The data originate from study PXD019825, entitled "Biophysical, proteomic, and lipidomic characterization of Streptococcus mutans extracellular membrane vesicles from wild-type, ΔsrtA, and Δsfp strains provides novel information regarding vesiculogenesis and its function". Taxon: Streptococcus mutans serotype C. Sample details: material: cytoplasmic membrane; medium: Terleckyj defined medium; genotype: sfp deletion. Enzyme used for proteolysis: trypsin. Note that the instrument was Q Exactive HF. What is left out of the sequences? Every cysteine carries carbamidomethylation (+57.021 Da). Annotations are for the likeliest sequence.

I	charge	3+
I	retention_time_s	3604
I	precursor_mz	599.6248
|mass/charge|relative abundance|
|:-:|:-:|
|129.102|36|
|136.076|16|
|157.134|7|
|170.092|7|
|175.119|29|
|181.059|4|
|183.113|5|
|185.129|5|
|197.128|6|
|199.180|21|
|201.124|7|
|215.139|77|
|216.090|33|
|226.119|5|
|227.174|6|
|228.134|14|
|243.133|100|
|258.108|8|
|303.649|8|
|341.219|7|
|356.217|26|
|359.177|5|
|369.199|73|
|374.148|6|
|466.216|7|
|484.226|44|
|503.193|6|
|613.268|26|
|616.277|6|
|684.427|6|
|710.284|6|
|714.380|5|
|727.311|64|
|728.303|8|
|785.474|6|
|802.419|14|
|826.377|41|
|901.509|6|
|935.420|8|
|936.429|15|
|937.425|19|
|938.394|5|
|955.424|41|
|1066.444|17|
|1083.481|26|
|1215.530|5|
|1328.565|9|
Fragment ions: 175.119: y1, 369.199: y3, 484.226: y4, 613.268: y5, 727.311: y6, 826.377: y7, 955.424: y8, 1083.481: y9, 1328.565: y11, 243.133: b2, 356.217: b3, 714.380: b6, 466.216: y4-18, 710.284: y6-17, 938.394: y8-17, 1066.444: y9-17, 215.139: a2, 199.180: internal LI-28, 227.174: internal LI, 228.134: internal IN, 258.108: internal QE, 341.219: internal LIN, 374.148: internal NMQ, 503.193: internal NMQE
What it could be: {"IELINMQEVNEN[Deamidated]GHR": "confident, 99%"}
PTMs: deamidation on N12; Molecular formula: C74H121N23O27S; Monoisotopic mass: 1795.8523 Da; Cleavages seen: 11 of 14; Source protein: YfhO family protein (IGS65_007125, A0AAX1K1T0); Organism: Streptococcus mutans; Neutral mass: 1795.853 Da